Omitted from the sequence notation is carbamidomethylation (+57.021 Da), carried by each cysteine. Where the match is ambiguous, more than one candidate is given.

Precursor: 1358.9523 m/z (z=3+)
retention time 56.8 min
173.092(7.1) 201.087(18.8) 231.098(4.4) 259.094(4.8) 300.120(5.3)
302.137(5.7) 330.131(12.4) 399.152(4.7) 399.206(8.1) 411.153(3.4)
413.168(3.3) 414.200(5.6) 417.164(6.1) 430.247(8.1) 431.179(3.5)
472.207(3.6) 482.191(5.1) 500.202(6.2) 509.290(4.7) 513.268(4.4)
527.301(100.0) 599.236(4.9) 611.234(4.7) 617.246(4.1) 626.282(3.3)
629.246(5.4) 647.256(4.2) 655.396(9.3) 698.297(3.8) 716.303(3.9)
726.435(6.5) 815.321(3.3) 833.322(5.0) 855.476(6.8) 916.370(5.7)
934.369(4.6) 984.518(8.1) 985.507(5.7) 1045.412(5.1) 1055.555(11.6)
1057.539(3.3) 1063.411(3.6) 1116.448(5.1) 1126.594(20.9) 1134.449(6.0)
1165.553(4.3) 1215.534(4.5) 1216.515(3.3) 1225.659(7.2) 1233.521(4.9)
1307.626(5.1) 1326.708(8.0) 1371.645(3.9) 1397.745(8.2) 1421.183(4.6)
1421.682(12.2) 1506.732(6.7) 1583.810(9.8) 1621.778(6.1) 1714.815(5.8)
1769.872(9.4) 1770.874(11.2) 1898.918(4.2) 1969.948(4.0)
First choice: AEESTEGETEAVVEN(deam)AVETEAEGEGEATVAAEEAKPPWK - favoured, 75%
Observed mass: 4073.835 Da
Peak identities: a2 at 173.092; b2 at 201.087; internal TE at 231.098; internal EE at 259.094; a3 at 302.137; b3 at 330.131; b4-H2O at 399.152; b4 at 417.164; y3 at 430.247; internal ETEA at 431.179; b5-H2O at 500.202; y4-H2O at 509.290; y4 at 527.301; b6-H2O at 629.246; b6 at 647.256; y5 at 655.396; y6 at 726.435; b8-H2O at 815.321; b8 at 833.322; y7 at 855.476; b9-H2O at 916.370; b9 at 934.369; y8 at 984.518; b10-H2O at 1045.412; y9 at 1055.555; b10 at 1063.411; b11-H2O at 1116.448; y10 at 1126.594; b11 at 1134.449; y11 at 1225.659; b12 at 1233.521; y25^2+ at 1307.626; y12 at 1326.708; y13 at 1397.745; y27^2+ at 1421.682; y29^2+ at 1506.732; y15 at 1583.810; y31^2+ at 1621.778; y33^2+ at 1714.815; y17 at 1769.872; y17 isotope at 1770.874; y18 at 1898.918; y19 at 1969.948

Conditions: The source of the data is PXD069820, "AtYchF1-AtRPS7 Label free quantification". The biological source of the sample is Arabidopsis thaliana. The sample: material: whole seedlings; time: 11 days old. The proteins were cleaved with trypsin. MS2 spectra: HCD, acquired on Orbitrap Fusion Lumos.